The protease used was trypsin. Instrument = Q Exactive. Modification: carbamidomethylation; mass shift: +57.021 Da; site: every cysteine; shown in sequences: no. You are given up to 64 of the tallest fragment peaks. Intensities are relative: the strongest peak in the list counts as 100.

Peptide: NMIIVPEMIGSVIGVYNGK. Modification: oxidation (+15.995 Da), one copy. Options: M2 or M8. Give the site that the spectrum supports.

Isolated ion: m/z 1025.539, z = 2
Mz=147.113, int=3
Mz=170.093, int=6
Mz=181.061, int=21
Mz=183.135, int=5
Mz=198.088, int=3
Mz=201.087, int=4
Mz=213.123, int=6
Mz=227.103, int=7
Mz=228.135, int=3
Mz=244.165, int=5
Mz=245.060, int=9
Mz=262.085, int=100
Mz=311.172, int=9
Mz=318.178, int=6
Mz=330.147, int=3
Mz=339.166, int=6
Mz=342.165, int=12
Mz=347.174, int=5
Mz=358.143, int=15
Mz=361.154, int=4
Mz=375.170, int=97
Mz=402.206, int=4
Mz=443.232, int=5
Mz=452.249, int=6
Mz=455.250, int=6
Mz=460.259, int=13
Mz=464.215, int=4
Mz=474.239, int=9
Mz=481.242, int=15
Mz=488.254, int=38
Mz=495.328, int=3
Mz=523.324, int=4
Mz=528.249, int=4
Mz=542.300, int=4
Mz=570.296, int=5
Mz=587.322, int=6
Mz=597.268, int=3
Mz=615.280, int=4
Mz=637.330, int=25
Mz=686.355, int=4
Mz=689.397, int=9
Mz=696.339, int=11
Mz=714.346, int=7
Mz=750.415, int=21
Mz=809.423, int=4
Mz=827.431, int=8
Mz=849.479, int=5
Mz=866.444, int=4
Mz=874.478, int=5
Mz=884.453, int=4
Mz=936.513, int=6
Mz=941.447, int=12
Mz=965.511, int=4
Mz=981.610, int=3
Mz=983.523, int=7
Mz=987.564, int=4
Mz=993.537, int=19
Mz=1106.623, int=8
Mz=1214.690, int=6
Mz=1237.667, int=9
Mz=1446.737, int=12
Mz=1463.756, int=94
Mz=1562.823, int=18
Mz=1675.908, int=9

The position is M2, as in NM(ox)IIVPEMIGSVIGVYNGK. It is M2, and not M8, that fits b2 at 262.085, b3 at 375.170 and y14 at 1463.756.

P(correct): 0.99
Annotated peaks:
* 262.085 = b2
* 375.170 = b3
* 1463.756 = y14
* 488.254 = b4
* 637.330 = y6
* 750.415 = y7
* 993.537 = y10
* 1562.823 = y15
* 481.242 = y4
* 358.143 = b3-NH3
* 460.259 = a4
* 1446.737 = y14-NH3
* 1237.667 = y12
* 1675.908 = y16
* 311.172 = b3-CH4SO
* 245.060 = b2-NH3
* 1106.623 = y11
* 227.103 = int(PE)
* 318.178 = y3
* 936.513 = y9
* 587.322 = b5
* 570.296 = b5-NH3
* 849.479 = y8
* 347.174 = a3
* 615.280 = int(PEMIGS)
* 528.249 = int(PEMIG)
* 523.324 = b5-CH4SO
* 464.215 = y4-NH3
* 147.113 = y1
* 198.088 = b2-CH4SO